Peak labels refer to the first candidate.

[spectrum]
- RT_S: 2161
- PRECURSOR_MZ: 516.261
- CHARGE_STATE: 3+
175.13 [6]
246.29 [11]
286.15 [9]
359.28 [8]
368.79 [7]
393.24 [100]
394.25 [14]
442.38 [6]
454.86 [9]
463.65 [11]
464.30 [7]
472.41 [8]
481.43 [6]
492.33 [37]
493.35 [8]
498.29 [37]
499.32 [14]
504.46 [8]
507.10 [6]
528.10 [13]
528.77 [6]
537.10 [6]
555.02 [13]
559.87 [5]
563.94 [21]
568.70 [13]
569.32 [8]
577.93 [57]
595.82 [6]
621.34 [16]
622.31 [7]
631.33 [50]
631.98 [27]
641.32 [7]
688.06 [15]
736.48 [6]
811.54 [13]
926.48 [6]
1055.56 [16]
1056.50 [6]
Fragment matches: y1 +R at 175.13, y2 +A at 246.29, y3 +F at 393.24, y4 +V at 492.33, y5 +E at 621.34, y6 +D at 736.48, y6++ at 368.79, y7++ +F at 442.38, y10++ +HLG at 595.82, y11++ +A at 631.33, y12++ +L at 688.06, b3 +DGL at 286.15, b8 at 811.54, b9 +D at 926.48, b9++ at 463.65, b10 +E at 1055.56, b11++ +V at 577.93, b9-H2O++ at 454.86, y3 13C at 394.25, y4 13C at 493.35, b10 13C at 1056.50
Potential peptides:
* DGLAHLGFDEVFAR (confidence 99%)
Mods: none | Elemental formula: C70H103N19O21 | Calculated monoisotopic mass: 1545.7576 Da | Explained intensity: 65% | Backbone bonds with an ion: 10 of 13 | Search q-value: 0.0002 | Species: Mycobacterium tuberculosis | Residues the ladder does not order: D1-G2, H5-G7

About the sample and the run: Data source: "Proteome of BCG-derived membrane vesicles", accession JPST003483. Biological source: Mycobacterium tuberculosis variant bovis BCG. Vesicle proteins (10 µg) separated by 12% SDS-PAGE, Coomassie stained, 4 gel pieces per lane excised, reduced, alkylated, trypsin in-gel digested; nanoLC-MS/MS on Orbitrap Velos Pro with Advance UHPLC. Recorded for this sample: strain: BCG; material: membrane vesicles; extract: SDS-PAGE in-gel tryptic digest. Proteolysis: trypsin. Spectrometer: LTQ Orbitrap Velos Pro. Fragment masses are of low resolution, good to about 0.5 m/z.